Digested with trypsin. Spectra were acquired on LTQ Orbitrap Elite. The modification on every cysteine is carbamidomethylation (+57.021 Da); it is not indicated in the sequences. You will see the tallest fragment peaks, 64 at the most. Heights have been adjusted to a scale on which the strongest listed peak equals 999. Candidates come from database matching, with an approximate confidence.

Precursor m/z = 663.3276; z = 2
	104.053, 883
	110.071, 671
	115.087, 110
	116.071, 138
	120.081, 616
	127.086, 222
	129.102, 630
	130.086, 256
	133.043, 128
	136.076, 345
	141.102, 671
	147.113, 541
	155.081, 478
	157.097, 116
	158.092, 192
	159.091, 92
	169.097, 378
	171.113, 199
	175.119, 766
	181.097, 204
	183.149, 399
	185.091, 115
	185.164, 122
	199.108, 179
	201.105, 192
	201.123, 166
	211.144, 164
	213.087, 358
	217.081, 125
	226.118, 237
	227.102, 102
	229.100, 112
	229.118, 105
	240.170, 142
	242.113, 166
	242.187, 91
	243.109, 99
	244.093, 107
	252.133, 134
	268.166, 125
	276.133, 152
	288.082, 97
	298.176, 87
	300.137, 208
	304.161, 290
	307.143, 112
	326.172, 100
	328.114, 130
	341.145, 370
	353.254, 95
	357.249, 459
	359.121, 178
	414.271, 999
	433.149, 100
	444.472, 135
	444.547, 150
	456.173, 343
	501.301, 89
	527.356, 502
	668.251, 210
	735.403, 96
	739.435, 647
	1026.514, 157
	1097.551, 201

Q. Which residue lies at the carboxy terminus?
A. That is lysine (K).

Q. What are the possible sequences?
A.
#1 MPAGDDPDIGPIK (very high)

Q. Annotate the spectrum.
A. 104.05 -> Imm-M, 129.10 -> y1-H2O, 130.09 -> y1-NH3, 147.11 -> y1, 201.11 -> a2, 226.12 -> int. PAG, 229.10 -> b2, 242.19 -> y2-H2O, 244.09 -> int. AGD, 268.17 -> int. IGP, 288.08 -> int. GDD, 300.14 -> b3, 326.17 -> int. PDI, 328.11 -> int. DDP, 341.15 -> int. PAGD, 357.25 -> y3, 359.12 -> int. AGDD, 414.27 -> y4, 456.17 -> int. PAGDD, 527.36 -> y5, 739.44 -> y7, 1026.51 -> y10, 1097.55 -> y11

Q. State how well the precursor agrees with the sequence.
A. The m/z calculates to 663.3239, so the error is +5.5 ppm.

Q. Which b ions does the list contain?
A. b2 and b3.

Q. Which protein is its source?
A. Carboxymethylenebutenolidase homolog (CLF_105875, H2KRB2, Clonorchis sinensis), residues 251 to 263; the same sequence is also encoded elsewhere (other genes: 2).

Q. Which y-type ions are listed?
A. y1, y3, y4, y5, y7, y10 and y11.